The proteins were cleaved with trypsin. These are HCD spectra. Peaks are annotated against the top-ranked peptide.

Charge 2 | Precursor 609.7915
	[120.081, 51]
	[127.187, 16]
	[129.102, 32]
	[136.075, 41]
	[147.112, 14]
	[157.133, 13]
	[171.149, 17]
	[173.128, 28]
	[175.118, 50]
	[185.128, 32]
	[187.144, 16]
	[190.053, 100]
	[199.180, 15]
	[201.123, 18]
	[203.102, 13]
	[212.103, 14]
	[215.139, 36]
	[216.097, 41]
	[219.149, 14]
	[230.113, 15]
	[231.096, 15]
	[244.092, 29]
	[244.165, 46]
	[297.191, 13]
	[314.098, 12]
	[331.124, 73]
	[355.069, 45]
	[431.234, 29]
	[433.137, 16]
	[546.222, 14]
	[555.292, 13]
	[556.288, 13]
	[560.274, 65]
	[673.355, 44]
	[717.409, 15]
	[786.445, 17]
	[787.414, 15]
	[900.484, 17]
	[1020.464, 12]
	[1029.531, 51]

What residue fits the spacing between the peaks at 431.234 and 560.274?
That is a gap of 129.040, so it matches glutamate (E) (residue mass 129.043).

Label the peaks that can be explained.
175.118,y1
190.053,b1
431.234,y3
433.137,b3
546.222,b4
560.274,y4
673.355,y5
786.445,y6
900.484,y7
1029.531,y8

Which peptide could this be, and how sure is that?
[Acetyl]-M[Oxidation]ENLLEQQR
Confidence: 99%

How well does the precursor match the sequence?
The theoretical m/z is 609.7928, which gives an error of -2.1 ppm.

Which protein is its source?
Splicing factor 3A subunit 3 (Sf3a3, A0A2B4RSW0), residues 1 to 9.

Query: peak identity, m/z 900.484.
The signal at m/z 900.484 corresponds to y7, namely the last 7 residues (NLLEQQR), charge 1+.

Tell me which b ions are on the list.
b1, b3 and b4.